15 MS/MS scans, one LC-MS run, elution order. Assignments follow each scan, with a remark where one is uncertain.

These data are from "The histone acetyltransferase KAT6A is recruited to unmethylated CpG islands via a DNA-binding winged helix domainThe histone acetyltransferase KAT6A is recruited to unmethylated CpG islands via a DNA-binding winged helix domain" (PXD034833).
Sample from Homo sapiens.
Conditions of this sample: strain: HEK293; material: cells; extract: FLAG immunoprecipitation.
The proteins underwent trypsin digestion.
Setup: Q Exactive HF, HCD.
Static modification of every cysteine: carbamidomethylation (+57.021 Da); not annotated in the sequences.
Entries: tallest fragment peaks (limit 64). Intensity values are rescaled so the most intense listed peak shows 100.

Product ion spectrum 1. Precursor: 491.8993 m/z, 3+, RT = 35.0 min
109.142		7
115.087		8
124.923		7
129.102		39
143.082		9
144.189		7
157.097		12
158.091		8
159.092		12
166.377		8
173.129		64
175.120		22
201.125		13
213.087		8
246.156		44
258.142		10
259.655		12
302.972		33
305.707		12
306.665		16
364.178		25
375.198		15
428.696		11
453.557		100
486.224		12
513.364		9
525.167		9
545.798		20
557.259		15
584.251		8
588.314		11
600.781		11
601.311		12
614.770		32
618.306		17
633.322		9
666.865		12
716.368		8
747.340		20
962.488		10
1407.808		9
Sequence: DSRRPDEGWEAR (prob. 0.99)
Species: Homo sapiens
Labelled peaks: 175.12 [y1 +R]; 246.16 [y2 +A]; 375.20 [y3 +E]; 618.31 [y5 +GW]; 747.34 [y6 +E]; 453.56 [y11+++]; 258.14 [b4++]; 306.67 [b5++ +P]; 364.18 [b6++ +D]; 428.70 [b7++ +E]; 614.77 [b10++ +GWE]; 158.09 [y1-NH3]; 486.22 [precursor-NH3+++]; 159.09 [W immonium]

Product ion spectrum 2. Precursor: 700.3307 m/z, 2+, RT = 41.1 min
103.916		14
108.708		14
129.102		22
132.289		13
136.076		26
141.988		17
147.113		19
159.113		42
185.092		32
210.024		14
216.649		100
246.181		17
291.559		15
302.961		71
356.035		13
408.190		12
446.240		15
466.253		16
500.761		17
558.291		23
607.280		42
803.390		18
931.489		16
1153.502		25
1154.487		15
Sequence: KEYDEKNSCVK (prob. 0.90)
Species: Homo sapiens
Labelled peaks: 147.11 [y1 +K]; 246.18 [y2 +V]; 607.28 [y5 +NSC]; 1154.49 [b9]; 129.10 [y1-H2O]; 136.08 [Y immonium]

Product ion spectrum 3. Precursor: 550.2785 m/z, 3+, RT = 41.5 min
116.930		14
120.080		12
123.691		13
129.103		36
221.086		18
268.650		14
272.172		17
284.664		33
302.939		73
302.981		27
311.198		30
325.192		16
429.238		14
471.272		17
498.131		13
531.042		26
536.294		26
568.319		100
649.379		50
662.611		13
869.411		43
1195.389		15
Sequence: HRELIMGEDPAQPR (prob. 0.90)
Species: Homo sapiens
Labelled peaks: 272.17 [y2 +PR]; 471.27 [y4 +AQ]; 568.32 [y5 +P]; 284.66 [y5++]; 869.41 [y8 +GED]; 536.29 [b4]; 268.65 [b4++]; 649.38 [b5 +I]; 325.19 [b5++]

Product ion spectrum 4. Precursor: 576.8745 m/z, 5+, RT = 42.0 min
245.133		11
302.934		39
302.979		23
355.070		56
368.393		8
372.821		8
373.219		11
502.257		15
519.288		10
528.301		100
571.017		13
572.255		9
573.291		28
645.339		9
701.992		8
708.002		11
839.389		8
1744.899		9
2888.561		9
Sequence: NRWDETPKTERDTPGHGSGWAETPR (prob. 0.60)
Labelled peaks: 373.22 [y3 +TPR]; 502.26 [y4 +E]; 573.29 [y5 +A]; 572.26 [b4]; 708.00 [b19+++]

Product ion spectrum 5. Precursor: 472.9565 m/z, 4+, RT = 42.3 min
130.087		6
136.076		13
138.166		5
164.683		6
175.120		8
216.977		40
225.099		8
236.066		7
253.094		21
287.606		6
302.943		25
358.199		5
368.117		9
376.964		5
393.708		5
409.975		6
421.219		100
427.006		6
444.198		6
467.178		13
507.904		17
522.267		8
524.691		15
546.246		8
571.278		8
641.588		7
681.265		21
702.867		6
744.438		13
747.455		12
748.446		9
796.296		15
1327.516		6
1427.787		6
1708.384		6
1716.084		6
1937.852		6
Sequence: DHDYRDMDYRSYPR (prob. 0.90)
Species: Homo sapiens
Labelled peaks: 175.12 [y1 +R]; 522.27 [y4 +SYP]; 421.22 [y6++ +YR]; 507.90 [y11+++]; 546.25 [y12+++ +D]; 444.20 [y13++++ +H]; 253.09 [b2 +DH]; 368.12 [b3 +D]; 467.18 [b7++]; 524.69 [b8++ +D]; 225.10 [a2]; 136.08 [Y immonium]

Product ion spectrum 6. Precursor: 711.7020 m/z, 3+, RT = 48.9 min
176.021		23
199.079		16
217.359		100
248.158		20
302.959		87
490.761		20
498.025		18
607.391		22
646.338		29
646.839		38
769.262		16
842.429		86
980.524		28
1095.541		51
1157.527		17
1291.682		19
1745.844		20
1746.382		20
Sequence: KNDILEEPVDSDSTKTLTK (prob. 0.60)
Labelled peaks: 248.16 [y2 +TK]; 980.52 [y9]; 490.76 [y9++]; 1095.54 [y10 +D]; 1291.68 [y12 +PV]; 646.34 [y12++]; 842.43 [b7]; 646.84 [y12++ isotope]

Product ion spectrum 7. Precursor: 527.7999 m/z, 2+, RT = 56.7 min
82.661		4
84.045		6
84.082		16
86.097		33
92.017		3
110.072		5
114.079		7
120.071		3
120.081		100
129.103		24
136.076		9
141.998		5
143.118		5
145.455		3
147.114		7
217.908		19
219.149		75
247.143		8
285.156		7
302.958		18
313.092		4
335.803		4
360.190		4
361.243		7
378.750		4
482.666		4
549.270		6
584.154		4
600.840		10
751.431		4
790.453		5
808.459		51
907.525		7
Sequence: FVGNIYTLK (prob. 0.99)
Species: Homo sapiens
Labelled peaks: 147.11 [y1 +K]; 361.24 [y3 +TL]; 751.43 [y6 +NIY]; 808.46 [y7 +G]; 907.53 [y8 +V]; 247.14 [b2 +FV]; 129.10 [y1-H2O]; 790.45 [y7-H2O]; 219.15 [a2]; 285.16 [int. GNI]; 84.08 [K-NH3 immonium]; 86.10 [L/I immonium]; 120.08 [F immonium]; 136.08 [Y immonium]

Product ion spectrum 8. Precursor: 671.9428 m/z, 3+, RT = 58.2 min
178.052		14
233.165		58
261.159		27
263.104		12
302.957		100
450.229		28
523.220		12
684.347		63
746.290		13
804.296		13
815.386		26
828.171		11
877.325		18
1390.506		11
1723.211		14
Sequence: IFFDTDDDDDMPHSTSR (prob. 0.90)
Species: Homo sapiens
Labelled peaks: 450.23 [y4]; 684.35 [y6 +PH]; 815.39 [y7 +M]; 523.22 [y9++ +DD]; 1390.51 [y12 +DDD]; 746.29 [y13++ +T]; 877.33 [y15++ +FD]; 261.16 [b2 +IF]; 233.17 [a2]

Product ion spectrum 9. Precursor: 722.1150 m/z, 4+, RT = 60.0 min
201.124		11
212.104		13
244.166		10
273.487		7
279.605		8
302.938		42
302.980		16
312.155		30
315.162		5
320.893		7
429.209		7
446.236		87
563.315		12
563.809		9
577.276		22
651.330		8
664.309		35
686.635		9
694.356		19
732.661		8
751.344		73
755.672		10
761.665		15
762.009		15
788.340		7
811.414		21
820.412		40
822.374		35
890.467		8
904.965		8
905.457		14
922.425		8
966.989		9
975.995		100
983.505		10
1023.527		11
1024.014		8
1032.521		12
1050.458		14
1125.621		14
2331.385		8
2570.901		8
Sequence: AAAEEPRGGLKIESETPVDLASSMPSSR (prob. 0.90)
Species: Homo sapiens
Labelled peaks: 446.24 [y4]; 577.28 [y5 +M]; 664.31 [y6 +S]; 751.34 [y7 +S]; 822.37 [y8 +A]; 1024.01 [y19++]; 820.41 [b16++]; 976.00 [b19++ +PVD]; 1032.52 [b20++ +L]; 429.21 [y4-NH3]; 811.41 [b16-H2O++]; 966.99 [b19-H2O++]; 1023.53 [b20-H2O++]; 312.16 [int. PVD]

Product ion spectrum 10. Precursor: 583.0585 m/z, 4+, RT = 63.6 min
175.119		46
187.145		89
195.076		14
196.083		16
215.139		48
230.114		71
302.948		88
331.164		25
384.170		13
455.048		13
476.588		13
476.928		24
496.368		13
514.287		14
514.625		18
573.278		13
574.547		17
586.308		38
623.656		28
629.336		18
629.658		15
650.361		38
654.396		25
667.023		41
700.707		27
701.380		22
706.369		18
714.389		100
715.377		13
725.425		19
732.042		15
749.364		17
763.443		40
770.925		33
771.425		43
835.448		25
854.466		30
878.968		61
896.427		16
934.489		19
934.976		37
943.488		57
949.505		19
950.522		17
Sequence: TQTLESELGELEAERQALRR (prob. 0.90)
Species: Homo sapiens
Labelled peaks: 175.12 [y1 +R]; 215.14 [y5+++]; 714.39 [y12++]; 476.59 [y12+++]; 770.93 [y13++ +L]; 514.29 [y13+++]; 835.45 [y14++ +E]; 878.97 [y15++ +S]; 586.31 [y15+++]; 943.49 [y16++ +E]; 629.34 [y16+++]; 667.02 [y17+++ +L]; 700.71 [y18+++ +T]; 230.11 [b2 +TQ]; 331.16 [b3 +T]; 573.28 [b5 +LE]; 934.49 [y16-H2O++]; 934.98 [y16-NH3++]; 514.63 [y13+++ isotope]; 771.43 [y13++ isotope]
Likely co-fragmented peptide: RLEALAAEFSSNWQK (3+, m/z 583.97): 654.40 [b6]; 725.43 [b7]; 854.47 [b8]; 896.43 [y7]

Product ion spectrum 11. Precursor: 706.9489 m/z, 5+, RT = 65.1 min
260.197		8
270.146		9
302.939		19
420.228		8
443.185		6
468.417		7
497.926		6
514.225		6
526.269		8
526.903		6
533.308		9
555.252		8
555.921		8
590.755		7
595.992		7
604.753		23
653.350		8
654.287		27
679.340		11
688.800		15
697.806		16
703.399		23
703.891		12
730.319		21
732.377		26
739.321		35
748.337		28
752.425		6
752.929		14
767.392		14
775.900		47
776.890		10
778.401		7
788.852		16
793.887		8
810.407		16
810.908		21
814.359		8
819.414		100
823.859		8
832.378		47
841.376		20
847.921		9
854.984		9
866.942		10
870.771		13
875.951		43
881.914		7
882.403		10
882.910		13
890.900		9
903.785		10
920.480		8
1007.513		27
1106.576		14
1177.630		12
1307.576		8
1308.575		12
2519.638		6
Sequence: FCKYEHDDIVSTVSVLSSGTQAVSGSKDICIK (prob. 0.99)
Species: Homo sapiens
Labelled peaks: 260.20 [y2 +IK]; 420.23 [y3 +C]; 533.31 [y4 +I]; 920.48 [y8]; 1007.51 [y9 +S]; 1106.58 [y10 +V]; 1177.63 [y11 +A]; 653.35 [y12++ +Q]; 732.38 [y14++ +GT]; 775.90 [y15++ +S]; 819.41 [y16++ +S]; 875.95 [y17++ +L]; 604.75 [b9++]; 1307.58 [b10 +V]; 654.29 [b10++]; 697.81 [b11++ +S]; 748.34 [b12++ +T]; 841.38 [b14++ +VS]; 890.90 [b15++ +V]; 767.39 [y15-NH3++]; 810.41 [y16-H2O++]; 810.91 [y16-NH3++]; 866.94 [y17-H2O++]; 688.80 [b11-H2O++]; 739.32 [b12-H2O++]; 788.85 [b13-H2O++]; 832.38 [b14-H2O++]; 881.91 [b15-H2O++]; 882.40 [b15-NH3++]; 882.91 [b15-NH3++ isotope]; 1308.58 [b10 isotope]

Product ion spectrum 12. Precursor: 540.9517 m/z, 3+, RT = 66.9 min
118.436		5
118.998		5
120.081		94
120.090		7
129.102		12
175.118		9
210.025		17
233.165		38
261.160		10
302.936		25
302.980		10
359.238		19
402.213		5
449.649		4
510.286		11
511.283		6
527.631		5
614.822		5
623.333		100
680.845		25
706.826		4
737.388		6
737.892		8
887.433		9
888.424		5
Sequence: FLDPEFRELDLAR (prob. 0.99)
Species: Homo sapiens
Labelled peaks: 175.12 [y1 +R]; 359.24 [y3 +LA]; 510.29 [y8++]; 623.33 [y10++ +PE]; 680.85 [y11++ +D]; 737.39 [y12++ +L]; 261.16 [b2 +FL]; 614.82 [y10-NH3++]; 887.43 [b7-H2O]; 888.42 [b7-NH3]; 233.17 [a2]; 120.08 [F immonium]; 737.89 [y12++ isotope]

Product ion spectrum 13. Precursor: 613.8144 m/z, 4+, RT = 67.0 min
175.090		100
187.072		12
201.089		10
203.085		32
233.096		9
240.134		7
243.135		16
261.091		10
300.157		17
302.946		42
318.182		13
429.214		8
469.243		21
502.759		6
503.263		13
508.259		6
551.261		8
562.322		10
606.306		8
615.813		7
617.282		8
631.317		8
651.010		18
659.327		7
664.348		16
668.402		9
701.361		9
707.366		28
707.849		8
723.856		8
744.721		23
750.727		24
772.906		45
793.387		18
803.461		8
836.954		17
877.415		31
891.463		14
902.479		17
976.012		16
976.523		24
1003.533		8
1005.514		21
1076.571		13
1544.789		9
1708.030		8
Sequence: AMEGIFMKPSELLKAEAHHAEL (prob. 0.90)
Species: Homo sapiens
Labelled peaks: 469.24 [y4]; 606.31 [y5 +H]; 877.42 [y8 +AEA]; 1005.51 [y9 +K]; 503.26 [y9++]; 1544.79 [y14]; 772.91 [y14++]; 836.95 [y15++ +K]; 902.48 [y16++ +M]; 976.01 [y17++ +F]; 651.01 [y17+++]; 750.73 [y20+++ +EGI]; 203.09 [b2 +AM]; 243.14 [y2-H2O]; 659.33 [y6-H2O]; 175.09 [a2]; 187.07 [int. EG]; 201.09 [int. AE]; 233.10 [int. ME-CO]; 261.09 [int. ME]; 300.16 [int. EGI]; 318.18 [int. GIF]; 668.40 [int. PSELLK]

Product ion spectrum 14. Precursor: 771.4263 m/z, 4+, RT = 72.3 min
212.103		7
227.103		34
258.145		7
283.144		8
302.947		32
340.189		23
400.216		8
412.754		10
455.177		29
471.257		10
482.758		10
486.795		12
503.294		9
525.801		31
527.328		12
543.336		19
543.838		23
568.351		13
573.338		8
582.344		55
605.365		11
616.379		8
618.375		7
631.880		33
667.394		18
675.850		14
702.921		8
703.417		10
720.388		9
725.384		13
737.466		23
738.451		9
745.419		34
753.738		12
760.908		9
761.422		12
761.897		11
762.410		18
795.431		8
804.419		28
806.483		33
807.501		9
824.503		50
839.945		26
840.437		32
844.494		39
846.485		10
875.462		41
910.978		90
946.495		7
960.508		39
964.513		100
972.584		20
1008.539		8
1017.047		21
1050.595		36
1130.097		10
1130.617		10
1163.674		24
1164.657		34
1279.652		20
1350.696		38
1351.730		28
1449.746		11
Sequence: KRIEPLSPELVAAASAVADSLPFDKQTTK (prob. 0.99)
Species: Homo sapiens
Labelled peaks: 605.37 [y5]; 720.39 [y6 +D]; 964.51 [y8 +PF]; 482.76 [y8++]; 1279.65 [y11 +DSL]; 1350.70 [y12 +A]; 675.85 [y12++]; 1449.75 [y13 +V]; 725.38 [y13++]; 760.91 [y14++ +A]; 804.42 [y15++ +S]; 839.95 [y16++ +A]; 875.46 [y17++ +A]; 910.98 [y18++ +A]; 960.51 [y19++ +V]; 1017.05 [y20++ +L]; 1130.10 [y22++ +PE]; 753.74 [y22+++]; 527.33 [b4]; 737.47 [b6 +PL]; 824.50 [b7 +S]; 412.75 [b7++]; 1050.60 [b9 +PE]; 525.80 [b9++]; 1163.67 [b10 +L]; 582.34 [b10++]; 631.88 [b11++ +V]; 667.39 [b12++ +A]; 702.92 [b13++ +A]; 946.50 [y8-H2O]; 1008.54 [y20-NH3++]; 806.48 [b7-H2O]; 573.34 [b10-H2O++]; 227.10 [int. EP]; 258.15 [int. SAV]; 340.19 [int. IEP]; 703.42 [b13++ isotope]

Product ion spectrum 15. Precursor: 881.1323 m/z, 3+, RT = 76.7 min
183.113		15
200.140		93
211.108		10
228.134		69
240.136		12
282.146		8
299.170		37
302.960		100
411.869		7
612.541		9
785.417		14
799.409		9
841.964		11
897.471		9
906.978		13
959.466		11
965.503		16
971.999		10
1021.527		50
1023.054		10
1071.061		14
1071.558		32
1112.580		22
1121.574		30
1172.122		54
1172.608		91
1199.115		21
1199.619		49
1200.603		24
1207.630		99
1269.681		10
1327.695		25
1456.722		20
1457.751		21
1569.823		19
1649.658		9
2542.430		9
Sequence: NLATTVTEEILEKSFSEFGKLER (prob. 0.99)
Species: Homo sapiens
Labelled peaks: 965.50 [y8]; 1112.58 [y9 +F]; 1199.62 [y10 +S]; 1327.70 [y11 +K]; 1456.72 [y12 +E]; 1569.82 [y13 +L]; 785.42 [y13++]; 841.96 [y14++ +I]; 1021.53 [y17++ +TEE]; 1071.06 [y18++ +V]; 1121.57 [y19++ +T]; 1172.12 [y20++ +T]; 1207.63 [y21++ +A]; 228.13 [b2 +NL]; 299.17 [b3 +A]; 959.47 [b9]; 897.47 [y15-H2O++]; 1199.12 [y21-NH3++]; 211.11 [b2-NH3]; 282.15 [b3-NH3]; 200.14 [a2]; 1071.56 [y18++ isotope]